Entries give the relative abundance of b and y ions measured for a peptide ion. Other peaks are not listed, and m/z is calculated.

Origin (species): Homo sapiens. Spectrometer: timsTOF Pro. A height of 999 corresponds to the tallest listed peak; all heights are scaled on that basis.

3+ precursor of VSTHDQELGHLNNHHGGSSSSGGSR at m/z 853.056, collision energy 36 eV
488.216 765 y11^2
540.241 586 b5
781.344 999 y9
797.342 620 b7
838.365 386 y10
860.401 510 b15^2
880.912 703 y18^2
910.427 434 b8
975.424 372 y11
1112.483 475 y12
1340.569 737 y14
1445.677 179 b13
1453.653 489 y15
1647.733 62 y17

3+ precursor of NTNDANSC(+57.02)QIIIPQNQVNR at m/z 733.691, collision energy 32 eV
428.225 275 y7^2
516.205 177 b5
630.332 282 y5
717.280 79 b7
758.390 298 y6
855.443 999 y7
968.527 226 y8
1005.369 134 b9
1081.611 200 y9
1118.453 311 b10
1231.537 128 b11
1344.621 180 b12

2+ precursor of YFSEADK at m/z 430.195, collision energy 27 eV
262.140 221 y2
333.177 249 y3
462.219 305 y4
549.251 679 y5
696.320 999 y6